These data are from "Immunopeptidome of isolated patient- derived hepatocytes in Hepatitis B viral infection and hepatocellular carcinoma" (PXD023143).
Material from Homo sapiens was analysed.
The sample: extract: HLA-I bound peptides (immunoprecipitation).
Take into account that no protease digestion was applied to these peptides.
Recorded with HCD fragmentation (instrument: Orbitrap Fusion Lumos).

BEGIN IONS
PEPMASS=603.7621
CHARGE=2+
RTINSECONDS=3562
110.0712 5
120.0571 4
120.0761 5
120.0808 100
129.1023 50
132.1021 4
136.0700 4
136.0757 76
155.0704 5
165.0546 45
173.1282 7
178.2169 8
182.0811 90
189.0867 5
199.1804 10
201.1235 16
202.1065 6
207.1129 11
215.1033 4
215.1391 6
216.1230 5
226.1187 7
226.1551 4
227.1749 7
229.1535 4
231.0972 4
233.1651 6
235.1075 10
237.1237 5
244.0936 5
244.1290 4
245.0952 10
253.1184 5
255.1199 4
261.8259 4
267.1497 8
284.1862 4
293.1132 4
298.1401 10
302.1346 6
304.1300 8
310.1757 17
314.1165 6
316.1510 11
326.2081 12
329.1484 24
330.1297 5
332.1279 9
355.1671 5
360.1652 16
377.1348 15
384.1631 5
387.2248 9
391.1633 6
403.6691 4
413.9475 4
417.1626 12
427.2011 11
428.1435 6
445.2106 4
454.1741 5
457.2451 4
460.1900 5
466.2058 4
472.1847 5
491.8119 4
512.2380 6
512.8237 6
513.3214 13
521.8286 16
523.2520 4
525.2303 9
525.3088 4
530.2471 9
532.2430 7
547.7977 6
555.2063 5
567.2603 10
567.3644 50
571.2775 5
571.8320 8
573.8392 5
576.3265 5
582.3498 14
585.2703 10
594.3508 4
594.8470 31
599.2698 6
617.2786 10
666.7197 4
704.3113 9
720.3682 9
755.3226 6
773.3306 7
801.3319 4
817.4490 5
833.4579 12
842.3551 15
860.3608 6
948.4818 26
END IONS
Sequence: LSDVDSSSSFY (prob. 0.99)
Precursor mass error: +0.7 ppm
Matched intensity: 36%
Bonds covered: 7 of 10
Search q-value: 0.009
Source protein: WD repeat-containing protein 72 (WDR72, Q3MJ13)
Precursor neutral mass: 1205.510 Da
Order not shown by the fragments: L1-S2, V4-D5
Matched peaks: imm. F at 120.08, y1 at 182.08, imm. Y at 136.08, y2 at 329.15, b2 at 201.12, internal SDVD at 417.16, b3 at 316.15, b3-18 at 298.14, b6 at 617.28, b7 at 704.31, b5 at 530.25, a2 at 173.13, b8-18 at 773.33, b5-18 at 512.24, b6-18 at 599.27, b9-18 at 860.36, internal SDV at 302.13, internal DVD at 330.13